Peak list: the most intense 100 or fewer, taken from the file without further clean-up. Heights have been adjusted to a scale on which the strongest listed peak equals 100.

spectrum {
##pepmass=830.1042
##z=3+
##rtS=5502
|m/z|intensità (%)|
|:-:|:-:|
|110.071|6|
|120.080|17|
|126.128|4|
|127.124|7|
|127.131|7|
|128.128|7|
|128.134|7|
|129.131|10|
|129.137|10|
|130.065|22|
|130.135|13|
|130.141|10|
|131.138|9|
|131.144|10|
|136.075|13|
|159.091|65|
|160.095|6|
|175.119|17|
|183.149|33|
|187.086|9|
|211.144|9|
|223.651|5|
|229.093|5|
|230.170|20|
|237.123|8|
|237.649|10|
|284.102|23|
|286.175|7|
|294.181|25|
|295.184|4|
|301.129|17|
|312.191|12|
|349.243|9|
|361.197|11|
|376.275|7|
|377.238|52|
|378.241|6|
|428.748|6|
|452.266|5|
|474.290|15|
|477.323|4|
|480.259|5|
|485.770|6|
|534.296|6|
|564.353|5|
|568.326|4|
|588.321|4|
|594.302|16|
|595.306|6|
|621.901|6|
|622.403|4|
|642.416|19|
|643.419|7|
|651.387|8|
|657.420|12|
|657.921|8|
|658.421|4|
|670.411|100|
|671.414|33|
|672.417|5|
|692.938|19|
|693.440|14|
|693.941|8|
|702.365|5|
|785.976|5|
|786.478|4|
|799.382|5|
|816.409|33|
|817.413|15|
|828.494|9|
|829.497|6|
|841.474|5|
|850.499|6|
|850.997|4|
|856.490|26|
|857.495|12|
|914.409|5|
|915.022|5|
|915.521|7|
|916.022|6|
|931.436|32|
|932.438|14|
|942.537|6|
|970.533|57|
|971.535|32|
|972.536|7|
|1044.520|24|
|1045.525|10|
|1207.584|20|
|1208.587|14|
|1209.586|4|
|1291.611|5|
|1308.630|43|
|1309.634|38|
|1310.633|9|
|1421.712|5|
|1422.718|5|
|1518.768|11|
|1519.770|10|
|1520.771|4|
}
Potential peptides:
1. [TMT6plex]-FPPVWNPITYLDNNNLWR [99%]
Modified residues: a TMT 6/10/11-plex tag on the N-terminus
Molecular formula: C116[13C]4H171N28[15N]O29
Theoretical neutral mass: 2487.2902 Da
Error: +0.2 ppm
Share of listed intensity explained: 81%
Bond coverage: 15 of 17
Protein: Amine oxidase [flavin-containing] B (Maob, Q8BW75)
Peptide ends: one end was not made by the enzyme
Residues whose order the peaks leave open: P3-V4, N15-L16
Peaks accounted for: 120.080 [immonium F], 126.128 [reporter ion], 127.124 [reporter ion], 127.131 [reporter ion], 128.128 [reporter ion], 128.134 [reporter ion], 129.131 [reporter ion], 129.137 [reporter ion], 130.135 [reporter ion], 130.141 [reporter ion], 131.138 [reporter ion], 131.144 [reporter ion], 136.075 [immonium Y], 159.091 [immonium W], 160.095 [immonium W isotope], 175.119 [y1], 183.149 [int. PI-CO], 211.144 [int. PI], 229.093 [int. NN], 230.170 [intact tag], 294.181 [int. PPV], 295.184 [int. PPV isotope], 301.129 [int. WN], 312.191 [int. PIT], 349.243 [a1], 361.197 [y2], 377.238 [b1], 378.241 [b1 isotope], 474.290 [b2], 480.259 [int. PPVW], 588.321 [y4], 594.302 [int. PPVWN], 595.306 [int. PPVWN isotope], 642.416 [a4], 643.419 [a4 isotope], 670.411 [b4], 671.414 [b4 isotope], 672.417 [b4 2nd isotope], 702.365 [y5], 799.382 [y6-NH3], 816.409 [y6], 817.413 [y6 isotope], 828.494 [a5], 829.497 [a5 isotope], 856.490 [b5], 857.495 [b5 isotope], 914.409 [y7-NH3], 931.436 [y7], 932.438 [y7 isotope], 942.537 [a6], 970.533 [b6], 971.535 [b6 isotope], 972.536 [b6 2nd isotope], 1044.520 [y8], 1045.525 [y8 isotope], 1207.584 [y9], 1208.587 [y9 isotope], 1209.586 [y9 2nd isotope], 1291.611 [y10-NH3], 1308.630 [y10], 1309.634 [y10 isotope], 1310.633 [y10 2nd isotope], 1421.712 [y11], 1422.718 [y11 isotope], 1518.768 [y12], 1519.770 [y12 isotope], 1520.771 [y12 2nd isotope]

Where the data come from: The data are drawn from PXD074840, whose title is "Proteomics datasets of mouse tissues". Sample origin: Mus musculus. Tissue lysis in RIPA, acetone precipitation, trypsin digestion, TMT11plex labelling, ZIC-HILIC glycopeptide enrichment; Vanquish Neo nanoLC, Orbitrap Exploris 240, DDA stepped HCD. The digesting enzyme was trypsin. Mass spectrometer Orbitrap Exploris 240, fragmentation HCD.